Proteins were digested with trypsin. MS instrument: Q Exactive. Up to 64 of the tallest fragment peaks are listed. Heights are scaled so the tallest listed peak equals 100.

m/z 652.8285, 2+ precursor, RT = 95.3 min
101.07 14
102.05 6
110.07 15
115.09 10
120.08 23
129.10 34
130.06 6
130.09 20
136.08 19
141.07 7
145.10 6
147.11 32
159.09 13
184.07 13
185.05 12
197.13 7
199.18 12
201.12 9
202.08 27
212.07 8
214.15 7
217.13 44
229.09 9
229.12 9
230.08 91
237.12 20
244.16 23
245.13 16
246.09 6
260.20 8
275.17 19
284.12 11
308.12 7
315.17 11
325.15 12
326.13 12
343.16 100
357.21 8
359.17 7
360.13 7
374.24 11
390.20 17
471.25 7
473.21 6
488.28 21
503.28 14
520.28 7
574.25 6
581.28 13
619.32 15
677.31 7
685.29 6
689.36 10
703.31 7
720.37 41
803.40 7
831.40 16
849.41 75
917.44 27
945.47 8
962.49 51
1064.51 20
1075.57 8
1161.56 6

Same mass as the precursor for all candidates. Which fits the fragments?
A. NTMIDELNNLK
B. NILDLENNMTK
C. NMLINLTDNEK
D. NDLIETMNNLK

D
Match counts for b and y ions: 4 for A, 2 for B, 4 for C and 11 for D.

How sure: 99%
Ions assigned:
343.16 → b3
230.08 → b2
849.41 → y7
962.49 → y8
720.37 → y6
129.10 → y1-H2O
147.11 → y1
202.08 → a2
488.28 → y4
130.09 → y1-NH3
831.40 → y7-H2O
619.32 → y5
326.13 → b3-NH3
325.15 → b3-H2O
315.17 → a3
374.24 → y3
229.09 → internal-NN
201.12 → internal-DL-CO
229.12 → internal-DL
260.20 → y2
357.21 → y3-NH3
1075.57 → y9
212.07 → b2-H2O
945.47 → y8-NH3
360.13 → internal-MNN
471.25 → y4-NH3
246.09 → internal-MN
102.05 → imm(E)
Apparently also in the isolation window: AAPFNNWLDGAK (2+, m/z 652.33): y3 275.17, y4 390.20, y5 503.28, y6 689.36, y7 803.40, y8 917.44, y9 1064.51, y10 1161.56